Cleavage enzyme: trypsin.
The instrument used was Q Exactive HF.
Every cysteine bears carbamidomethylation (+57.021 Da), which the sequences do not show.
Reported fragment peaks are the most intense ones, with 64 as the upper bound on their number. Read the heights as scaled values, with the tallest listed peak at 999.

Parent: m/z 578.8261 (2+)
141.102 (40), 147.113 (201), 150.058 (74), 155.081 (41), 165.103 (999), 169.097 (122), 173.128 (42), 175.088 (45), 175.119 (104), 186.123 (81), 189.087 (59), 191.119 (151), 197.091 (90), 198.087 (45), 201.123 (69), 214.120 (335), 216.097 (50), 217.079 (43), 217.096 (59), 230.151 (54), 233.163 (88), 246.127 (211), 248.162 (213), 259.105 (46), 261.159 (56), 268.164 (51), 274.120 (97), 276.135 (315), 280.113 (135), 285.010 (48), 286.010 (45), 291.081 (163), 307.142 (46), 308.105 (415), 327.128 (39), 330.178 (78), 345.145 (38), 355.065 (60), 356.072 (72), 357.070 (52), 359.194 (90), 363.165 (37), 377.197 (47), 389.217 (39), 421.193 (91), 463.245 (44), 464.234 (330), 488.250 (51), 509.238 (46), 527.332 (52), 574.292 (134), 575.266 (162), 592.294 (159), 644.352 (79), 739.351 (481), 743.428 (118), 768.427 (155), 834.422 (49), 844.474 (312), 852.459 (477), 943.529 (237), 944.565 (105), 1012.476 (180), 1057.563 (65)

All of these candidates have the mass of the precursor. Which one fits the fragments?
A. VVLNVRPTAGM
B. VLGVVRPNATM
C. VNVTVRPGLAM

Option: C; peptide: VNVTVRPGLAM.

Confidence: confident, 99%
Explained peaks: y1 (150.06), a2 (186.12), b2-NH3 (197.09), b2 (214.12), y5 (488.25), y6 (644.35), y7 (743.43), y8 (844.47), y9 (943.53), y10 (1057.56)